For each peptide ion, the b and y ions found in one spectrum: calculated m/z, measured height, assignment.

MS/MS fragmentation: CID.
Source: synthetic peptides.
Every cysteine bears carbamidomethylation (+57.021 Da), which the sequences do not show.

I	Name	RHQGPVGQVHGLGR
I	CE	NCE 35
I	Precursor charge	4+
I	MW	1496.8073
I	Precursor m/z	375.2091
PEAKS
141.413, 10 b3+++
147.587, 120 b2++
173.116, 20 y3++
175.119, 20 y1
180.440, 30 y5+++
211.617, 310 b3++
213.463, 10 y6+++
225.794, 20 b6+++
232.140, 180 y2
240.127, 410 b4++
270.156, 200 y5++
275.156, 10 y8+++
288.654, 50 b5++
294.167, 480 b2
319.690, 50 y6++
320.510, 20 b9+++
338.188, 160 b6++
340.530, 720 y10+++
345.224, 50 y3
359.537, 160 y11+++
366.699, 350 b7++
383.720, 20 y7++
385.204, 30 b11+++
402.246, 580 y4
412.230, 1000 y8++
422.226, 180 b3
422.899, 50 b12+++
430.728, 240 b8++
441.906, 20 b13+++
447.909, 50 y13+++
461.764, 400 y9++
479.247, 250 b4
480.262, 230 b9++
510.291, 900 y10++
538.802, 200 y11++
539.305, 370 y5
602.831, 20 y12++
638.373, 50 y6
675.369, 20 b6
823.453, 40 y8
$$$$

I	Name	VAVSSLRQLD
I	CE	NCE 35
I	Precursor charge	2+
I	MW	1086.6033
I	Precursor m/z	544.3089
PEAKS
171.113, 97 b2
247.129, 69 y2
270.181, 125 b3
357.213, 139 b4
375.187, 56 y3
409.722, 14 y7++
421.248, 403 b8++
444.245, 83 b5
459.256, 514 y8++
477.790, 1000 b9++
494.775, 56 y9++
531.289, 222 y4
557.329, 69 b6
644.373, 264 y5
713.430, 208 b7
731.405, 319 y6
818.437, 667 y7
841.489, 514 b8
917.505, 306 y8
954.573, 42 b9
988.542, 42 y9
$$$$

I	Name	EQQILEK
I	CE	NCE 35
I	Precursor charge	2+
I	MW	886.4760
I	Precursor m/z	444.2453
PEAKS
147.113, 90 y1
258.108, 100 b2
276.155, 330 y2
315.695, 20 y5++
386.167, 10 b3
389.239, 1000 y3
499.251, 10 b4
502.324, 310 y4
612.335, 30 b5
630.382, 250 y5
741.378, 40 b6
$$$$

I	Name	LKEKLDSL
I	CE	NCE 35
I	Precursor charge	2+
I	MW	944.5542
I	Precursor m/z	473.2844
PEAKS
219.134, 140 y2
242.186, 170 b2
334.161, 20 y3
364.221, 50 b6++
371.229, 100 b3
407.737, 140 b7++
416.742, 510 y7++
447.245, 40 y4
499.324, 50 b4
575.340, 130 y5
612.408, 50 b5
704.383, 1000 y6
727.435, 160 b6
814.467, 80 b7
832.477, 90 y7
$$$$

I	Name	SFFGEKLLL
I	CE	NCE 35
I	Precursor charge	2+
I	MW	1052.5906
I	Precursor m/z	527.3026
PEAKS
235.108, 370 b2
245.186, 130 y2
336.718, 90 y6++
358.270, 10 y3
382.176, 160 b3
405.213, 30 b7++
410.252, 300 y7++
439.198, 40 b4
461.755, 390 b8++
483.787, 30 y8++
486.365, 80 y4
568.240, 80 b5
615.408, 50 y5
672.429, 450 y6
696.335, 50 b6
809.419, 290 b7
819.497, 1000 y7
922.503, 800 b8
$$$$

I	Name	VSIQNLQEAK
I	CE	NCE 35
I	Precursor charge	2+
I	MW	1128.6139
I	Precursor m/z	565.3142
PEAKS
187.108, 50 b2
218.150, 100 y2
300.192, 30 b3
347.193, 190 y3
415.722, 90 y7++
428.250, 120 b4
472.264, 1000 y8++
475.251, 350 y4
515.780, 210 y9++
542.293, 60 b5
588.335, 190 y5
655.377, 90 b6
702.378, 780 y6
783.436, 100 b7
830.437, 710 y7
912.479, 90 b8
943.521, 280 y8
983.516, 80 b9
1030.553, 130 y9
$$$$

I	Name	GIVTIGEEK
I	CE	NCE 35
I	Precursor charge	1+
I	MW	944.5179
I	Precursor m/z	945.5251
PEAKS
276.155, 60 y2
371.229, 90 b4
405.198, 60 y3
462.219, 830 y4
484.313, 50 b5
541.334, 30 b6
575.304, 540 y5
670.377, 100 b7
676.351, 1000 y6
775.420, 420 y7
799.420, 120 b8
888.504, 10 y8
$$$$

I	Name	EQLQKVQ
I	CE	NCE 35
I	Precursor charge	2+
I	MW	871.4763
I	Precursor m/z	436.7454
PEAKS
147.076, 485 y1
246.145, 242 y2
258.108, 151 b2
308.195, 273 y5++
314.177, 61 b5++
363.711, 151 b6++
371.193, 515 b3
372.224, 61 y6++
374.240, 1000 y3
499.251, 91 b4
502.298, 515 y4
615.382, 364 y5
627.346, 61 b5
726.414, 273 b6
$$$$